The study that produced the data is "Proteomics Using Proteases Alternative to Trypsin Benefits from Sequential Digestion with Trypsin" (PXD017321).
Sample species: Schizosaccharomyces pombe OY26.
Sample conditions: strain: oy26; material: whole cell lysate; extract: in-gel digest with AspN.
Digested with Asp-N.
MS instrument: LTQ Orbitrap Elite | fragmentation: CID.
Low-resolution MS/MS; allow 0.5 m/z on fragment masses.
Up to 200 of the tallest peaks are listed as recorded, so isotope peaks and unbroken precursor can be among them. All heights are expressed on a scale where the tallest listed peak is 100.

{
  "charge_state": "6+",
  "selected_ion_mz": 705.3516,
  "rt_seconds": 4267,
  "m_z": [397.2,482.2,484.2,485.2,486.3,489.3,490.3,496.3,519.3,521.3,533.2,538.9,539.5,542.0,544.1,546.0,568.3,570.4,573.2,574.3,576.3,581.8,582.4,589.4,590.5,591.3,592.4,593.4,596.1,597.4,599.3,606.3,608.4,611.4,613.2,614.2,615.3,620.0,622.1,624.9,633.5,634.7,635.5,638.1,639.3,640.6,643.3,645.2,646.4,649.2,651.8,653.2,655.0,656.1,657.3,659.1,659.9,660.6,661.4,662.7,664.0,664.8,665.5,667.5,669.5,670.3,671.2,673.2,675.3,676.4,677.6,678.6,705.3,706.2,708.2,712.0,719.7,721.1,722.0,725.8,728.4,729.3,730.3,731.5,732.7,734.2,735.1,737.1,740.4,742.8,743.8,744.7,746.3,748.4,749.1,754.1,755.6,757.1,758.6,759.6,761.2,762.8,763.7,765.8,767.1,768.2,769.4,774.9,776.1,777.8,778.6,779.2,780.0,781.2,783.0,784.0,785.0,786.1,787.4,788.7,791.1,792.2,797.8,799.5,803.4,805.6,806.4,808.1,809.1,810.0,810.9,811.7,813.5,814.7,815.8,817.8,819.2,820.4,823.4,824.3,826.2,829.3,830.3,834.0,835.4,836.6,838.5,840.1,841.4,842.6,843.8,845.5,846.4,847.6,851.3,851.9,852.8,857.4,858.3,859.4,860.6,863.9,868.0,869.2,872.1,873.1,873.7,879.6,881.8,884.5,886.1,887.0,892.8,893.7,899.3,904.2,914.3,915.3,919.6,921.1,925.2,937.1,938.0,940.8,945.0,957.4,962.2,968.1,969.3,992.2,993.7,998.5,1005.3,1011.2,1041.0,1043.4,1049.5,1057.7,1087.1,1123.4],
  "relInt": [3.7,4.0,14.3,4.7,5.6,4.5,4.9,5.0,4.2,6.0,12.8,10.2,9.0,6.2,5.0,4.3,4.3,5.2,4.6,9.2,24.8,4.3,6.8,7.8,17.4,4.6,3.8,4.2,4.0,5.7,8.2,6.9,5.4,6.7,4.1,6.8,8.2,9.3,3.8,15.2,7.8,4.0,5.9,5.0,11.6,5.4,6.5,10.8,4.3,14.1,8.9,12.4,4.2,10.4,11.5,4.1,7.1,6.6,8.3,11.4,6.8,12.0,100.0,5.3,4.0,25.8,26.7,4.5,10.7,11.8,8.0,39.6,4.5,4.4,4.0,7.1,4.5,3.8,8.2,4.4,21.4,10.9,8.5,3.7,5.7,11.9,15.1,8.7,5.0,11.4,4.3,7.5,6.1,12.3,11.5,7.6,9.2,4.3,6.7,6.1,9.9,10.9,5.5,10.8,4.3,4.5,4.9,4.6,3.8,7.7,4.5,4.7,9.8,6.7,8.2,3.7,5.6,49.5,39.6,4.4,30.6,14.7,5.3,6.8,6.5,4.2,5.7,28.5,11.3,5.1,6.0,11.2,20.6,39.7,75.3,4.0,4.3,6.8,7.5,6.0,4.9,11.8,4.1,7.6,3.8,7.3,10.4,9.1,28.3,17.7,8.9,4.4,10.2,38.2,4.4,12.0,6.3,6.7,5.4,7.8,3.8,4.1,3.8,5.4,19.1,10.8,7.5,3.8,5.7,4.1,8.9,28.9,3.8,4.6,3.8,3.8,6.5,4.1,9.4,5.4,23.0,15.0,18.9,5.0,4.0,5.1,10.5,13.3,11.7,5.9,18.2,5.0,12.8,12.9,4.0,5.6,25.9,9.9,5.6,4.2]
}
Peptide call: DRITQNIKIDEEDSQAKEKLEEFKKRC(+57.02)SYYRGSY (confident)
Elemental formula: C182H288N52O62S | Precursor error: -1.0 ppm | Share of listed intensity explained: 12% | Protein: Glucose-6-phosphate 1-dehydrogenase (zwf1, O00091) | Species: Schizosaccharomyces pombe | Precursor neutral mass: 4226.066 Da
Matched peaks: 482.2 y4, 486.3 b4, 614.2 b5, 645.2 y5, 646.4 y5+i, 728.4 b6 or b12^2, 786.1 b13^2 or b20^3, 791.1 y18^3, 808.1 y6 or y12^2, 814.7 y19^3, 841.4 b7, 1057.7 b18^2 or y16^2